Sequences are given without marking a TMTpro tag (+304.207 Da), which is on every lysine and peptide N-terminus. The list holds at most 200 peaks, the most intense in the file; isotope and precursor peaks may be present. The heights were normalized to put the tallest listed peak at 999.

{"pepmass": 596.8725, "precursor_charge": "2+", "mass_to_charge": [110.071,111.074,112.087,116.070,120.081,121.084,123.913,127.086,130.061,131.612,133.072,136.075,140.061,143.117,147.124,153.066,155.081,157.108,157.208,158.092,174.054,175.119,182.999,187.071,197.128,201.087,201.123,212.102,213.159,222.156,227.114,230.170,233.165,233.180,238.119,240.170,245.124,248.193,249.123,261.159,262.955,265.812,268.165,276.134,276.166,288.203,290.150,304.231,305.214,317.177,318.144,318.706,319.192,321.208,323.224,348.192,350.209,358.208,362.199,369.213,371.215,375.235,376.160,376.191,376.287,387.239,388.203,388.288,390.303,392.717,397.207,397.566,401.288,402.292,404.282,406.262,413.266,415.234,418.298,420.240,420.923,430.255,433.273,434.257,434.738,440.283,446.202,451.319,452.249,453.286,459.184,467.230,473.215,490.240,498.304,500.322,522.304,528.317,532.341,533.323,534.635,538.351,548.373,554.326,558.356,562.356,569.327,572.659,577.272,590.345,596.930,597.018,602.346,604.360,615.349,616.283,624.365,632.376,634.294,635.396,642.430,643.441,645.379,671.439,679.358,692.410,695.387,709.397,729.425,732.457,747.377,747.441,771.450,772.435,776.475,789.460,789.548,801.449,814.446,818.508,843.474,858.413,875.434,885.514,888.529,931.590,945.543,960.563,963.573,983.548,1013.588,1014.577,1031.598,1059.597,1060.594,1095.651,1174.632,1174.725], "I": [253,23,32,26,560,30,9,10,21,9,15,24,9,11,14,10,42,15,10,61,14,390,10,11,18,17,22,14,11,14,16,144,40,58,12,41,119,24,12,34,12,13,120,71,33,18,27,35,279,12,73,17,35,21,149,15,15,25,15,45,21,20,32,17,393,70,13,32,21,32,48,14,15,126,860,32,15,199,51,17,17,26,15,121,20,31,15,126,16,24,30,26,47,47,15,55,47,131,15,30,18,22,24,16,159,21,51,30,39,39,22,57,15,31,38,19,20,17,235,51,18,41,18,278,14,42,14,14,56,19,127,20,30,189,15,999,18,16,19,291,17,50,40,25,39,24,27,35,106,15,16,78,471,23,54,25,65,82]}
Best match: VPGIFISR (confidence 99%)
PTMs: only the fixed ones | Theoretical neutral mass: 1191.7300 Da | Precursor mass error: +0.3 ppm | Matched intensity: 53% | Bonds covered: 7 of 7 | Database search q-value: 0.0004 | Observed mass: 1191.730 Da
Ions assigned:
| m/z | ion |
|---|---|
| 112.087 | R-NH3 immonium |
| 120.081 | F immonium |
| 121.084 | F immonium isotope |
| 127.086 | internal PG-CO |
| 155.081 | internal PG |
| 157.108 | y1-H2O |
| 158.092 | y1-NH3 |
| 175.119 | y1 |
| 201.123 | internal IS |
| 233.165 | internal IF-CO |
| 245.124 | y2-NH3 |
| 261.159 | internal IF |
| 268.165 | internal PGI |
| 305.214 | whole tag |
| 348.192 | internal FIS |
| 358.208 | y3-NH3 |
| 375.235 | y3 |
| 376.287 | a1 |
| 404.282 | b1 |
| 415.234 | internal PGIF |
| 522.304 | y4 |
| 528.317 | internal PGIFI |
| 558.356 | b3 |
| 615.349 | internal PGIFIS |
| 643.441 | a4 |
| 671.439 | b4 |
| 692.410 | y6 |
| 771.450 | y7-H2O |
| 772.435 | y7-NH3 |
| 789.460 | y7 |
| 818.508 | b5 |
| 931.590 | b6 |

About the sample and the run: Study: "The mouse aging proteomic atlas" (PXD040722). The sample is from Mus musculus. Proteomic atlas of aging across eight mouse tissues (aorta, brain, heart, kidney, liver, lung, gastrocnemius muscle, abdominal skin) from male mice aged 6, 15, 24 and 30 months, with 4 biological replicates per age. Whole-tissue lysates and, for five tissues, a low-soluble protein-enriched fraction were analysed with TMT16plex labelling, so each multiplexed run combines all ages. Proteolytic enzyme: trypsin. Mass spectrometer: Orbitrap Fusion Lumos.